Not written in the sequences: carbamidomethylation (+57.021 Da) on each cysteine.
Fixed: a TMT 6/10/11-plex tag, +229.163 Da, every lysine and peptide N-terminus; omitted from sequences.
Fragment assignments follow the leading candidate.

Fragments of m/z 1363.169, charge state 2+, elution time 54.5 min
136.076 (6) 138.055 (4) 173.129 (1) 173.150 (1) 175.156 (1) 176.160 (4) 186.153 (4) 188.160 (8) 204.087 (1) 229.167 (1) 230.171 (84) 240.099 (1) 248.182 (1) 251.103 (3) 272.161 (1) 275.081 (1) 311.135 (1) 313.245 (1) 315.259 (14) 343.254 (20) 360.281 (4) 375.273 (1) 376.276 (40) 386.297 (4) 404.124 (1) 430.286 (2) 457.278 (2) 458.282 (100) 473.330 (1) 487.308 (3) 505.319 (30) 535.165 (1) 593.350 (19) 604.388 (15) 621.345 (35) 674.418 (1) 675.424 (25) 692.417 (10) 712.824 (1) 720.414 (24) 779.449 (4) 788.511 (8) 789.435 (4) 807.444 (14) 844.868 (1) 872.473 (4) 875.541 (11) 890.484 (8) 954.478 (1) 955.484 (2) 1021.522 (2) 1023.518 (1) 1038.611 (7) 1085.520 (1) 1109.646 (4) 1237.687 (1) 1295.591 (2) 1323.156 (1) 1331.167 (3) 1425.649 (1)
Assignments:
ion	m/z
y1+	376.276
y2+	505.319
y3+	604.388
y4+	675.424
y5+	788.511
y6+	875.541
y7+	1038.611
y8+	1109.646
b1+	343.254
b2+	458.282
b3+	621.345
b4+	720.414
b5+	807.444
b6+	954.478
b7+	1085.520
y2-H2O+	487.308
b5-H2O+	789.435
b6-CH4SO+	890.484
b7-CH4SO+	1021.522
b9-CH4SO+	1295.591
a1+	315.259
a2+	430.286
a3+	593.350
a4+	692.417
a5+	779.449
p-CH4SO++	1331.167
int. YS	251.103
int. SIA	272.161
int. CN	275.081
int. CNE	404.124
int. MCNE	535.165
Imm-Y	136.076
cleaved tag	230.171
Call: LDYVSM(+15.99)MCNEQAYSIAVEK
Match confidence: strong, 85%
Other possibilities: LDYVSMM(+15.99)CNEQAYSIAVEK - very weak, 15%
Calculated mass: 2724.3215 Da | Explained intensity: 90% | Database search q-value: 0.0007 | Protein match: NADH dehydrogenase [ubiquinone] iron-sulfur protein 2, mitochondrial (Ndufs2, Q91WD5) | Organism: Mus musculus | Observed mass: 2724.323 Da | Order taken from the database: C8-Q11

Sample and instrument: Species sampled: Mus musculus. Muscle cryosections lysed in SDS, filter-aided digestion with trypsin, TMT10plex labelling, IPG-IEF pH 3.7-4.9 peptide fractionation; nanoLC C18 with DMSO/formic acid gradient, Q Exactive data-dependent top-5 HCD. Experimental condition: strain: C57BL/6 background; material: tibialis anterior muscle; health: mixed: healthy and Duchenne muscular dystrophy models; multiplexed genotypes: wild type, mdx, mdx52 (3 mice each); fraction: IEF fraction 25. Proteins were digested with trypsin. For these measurements the instrument was Q Exactive and fragmentation was done by HCD.